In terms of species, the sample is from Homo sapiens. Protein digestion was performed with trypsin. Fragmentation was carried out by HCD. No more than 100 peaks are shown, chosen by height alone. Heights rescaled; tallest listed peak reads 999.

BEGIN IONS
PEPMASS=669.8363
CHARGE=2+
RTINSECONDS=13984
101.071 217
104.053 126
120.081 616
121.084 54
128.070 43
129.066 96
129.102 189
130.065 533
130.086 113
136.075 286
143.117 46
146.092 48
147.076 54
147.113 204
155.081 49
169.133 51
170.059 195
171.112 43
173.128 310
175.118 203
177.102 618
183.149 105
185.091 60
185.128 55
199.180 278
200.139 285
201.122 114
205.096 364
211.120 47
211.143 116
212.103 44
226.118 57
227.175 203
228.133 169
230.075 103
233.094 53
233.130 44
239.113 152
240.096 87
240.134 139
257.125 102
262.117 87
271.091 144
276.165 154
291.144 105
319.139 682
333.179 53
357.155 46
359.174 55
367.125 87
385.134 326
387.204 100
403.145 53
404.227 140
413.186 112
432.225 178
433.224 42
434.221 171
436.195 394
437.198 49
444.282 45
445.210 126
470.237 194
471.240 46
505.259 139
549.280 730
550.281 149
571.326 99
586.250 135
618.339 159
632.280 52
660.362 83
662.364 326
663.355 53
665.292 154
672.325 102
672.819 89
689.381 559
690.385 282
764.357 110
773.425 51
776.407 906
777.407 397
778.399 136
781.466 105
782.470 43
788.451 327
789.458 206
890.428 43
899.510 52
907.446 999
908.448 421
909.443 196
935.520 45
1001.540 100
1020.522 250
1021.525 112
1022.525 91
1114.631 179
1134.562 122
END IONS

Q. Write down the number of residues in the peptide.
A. Number of residues: 11.

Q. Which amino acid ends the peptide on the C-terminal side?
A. Arginine, symbol R.

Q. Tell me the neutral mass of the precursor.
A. Computed: 1337.658 Da. Method: (m/z − 1.00728) × 2.

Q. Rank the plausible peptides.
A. GFNLMNIIC[Carbamidomethyl]TR
Probability: 99%
Alternatives: none

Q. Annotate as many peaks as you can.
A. [(175.118, "y1"), (276.165, "y2"), (436.195, "y3"), (549.280, "y4"), (662.364, "y5"), (776.407, "y6"), (907.446, "y7"), (1020.522, "y8"), (1134.562, "y9"), (205.096, "b2"), (319.139, "b3"), (432.225, "b4"), (177.102, "a2"), (291.144, "a3"), (404.227, "a4"), (199.180, "II-CO internal"), (200.139, "NL-CO internal"), (227.175, "II internal"), (228.133, "NL internal"), (262.117, "FN internal"), (359.174, "NLM internal"), (387.204, "IIC[Carbamidomethyl] internal"), (104.053, "imm M"), (120.081, "imm F"), (121.084, "imm F isotope"), (433.224, "b4 isotope"), (437.198, "y3 isotope"), (550.281, "y4 isotope"), (777.407, "y6 isotope"), (908.448, "y7 isotope"), (909.443, "y7 2nd isotope"), (1021.525, "y8 isotope"), (1022.525, "y8 2nd isotope")]

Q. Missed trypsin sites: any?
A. None were missed.

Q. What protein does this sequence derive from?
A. E3 SUMO-protein ligase KIAA1586 (KIAA1586, Q9HCI6), residues 710 to 720.